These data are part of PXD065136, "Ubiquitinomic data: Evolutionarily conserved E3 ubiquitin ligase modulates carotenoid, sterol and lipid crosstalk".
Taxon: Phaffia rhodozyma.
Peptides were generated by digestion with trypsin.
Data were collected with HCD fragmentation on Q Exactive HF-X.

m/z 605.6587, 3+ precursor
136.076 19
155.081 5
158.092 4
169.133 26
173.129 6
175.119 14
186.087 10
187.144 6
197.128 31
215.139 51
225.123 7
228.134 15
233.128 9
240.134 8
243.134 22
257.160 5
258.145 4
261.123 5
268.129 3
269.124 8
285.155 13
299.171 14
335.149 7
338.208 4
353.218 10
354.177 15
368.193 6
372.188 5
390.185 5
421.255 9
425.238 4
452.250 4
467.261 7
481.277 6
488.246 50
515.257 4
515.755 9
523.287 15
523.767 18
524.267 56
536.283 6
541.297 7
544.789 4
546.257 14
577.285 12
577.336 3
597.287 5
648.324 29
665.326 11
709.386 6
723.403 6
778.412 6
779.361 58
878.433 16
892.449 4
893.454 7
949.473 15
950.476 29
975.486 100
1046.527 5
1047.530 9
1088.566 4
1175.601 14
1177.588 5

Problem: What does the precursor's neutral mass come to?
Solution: That works out to 1813.954 Da: (m/z − 1.00728) × 3.

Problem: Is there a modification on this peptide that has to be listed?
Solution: Yes: a diglycine remnant of ubiquitin on K13 and carbamidomethylation on C14.

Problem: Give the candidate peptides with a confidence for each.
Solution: EIINAVSIPVMAK[GG]C[Carbamidomethyl]R - 0.99

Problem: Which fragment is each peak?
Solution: 158.092 y1-NH3+; 169.133 internal PV-CO; 175.119 y1+; 186.087 internal NA; 197.128 internal PV; 215.139 a2+; 225.123 b2-H2O+; 228.134 internal IN; 240.134 internal AVS-H2O; 243.134 b2+; 258.145 internal AVS; 285.155 internal NAV; 299.171 internal INA; 335.149 y2+; 338.208 b3-H2O+; 372.188 internal NAVS; 390.185 y5++; 452.250 b4-H2O+; 488.246 y7++; 523.287 b5-H2O+; 524.267 b5-NH3+; 541.297 b5+; 544.789 y8++; 577.285 y3+; 648.324 y4+; 709.386 b7-H2O+; 778.412 y13-NH3++; 779.361 y5+; 878.433 y6+; 975.486 y7+; 1088.566 y8+; 1175.601 y9+
Probable second peptide in the scan: YPGNLEDFVR [z=2] - 261.123 b2+; 421.255 y3+; 536.283 y4+; 665.326 y5+; 892.449 y7+; 949.473 y8+; 1046.527 y9+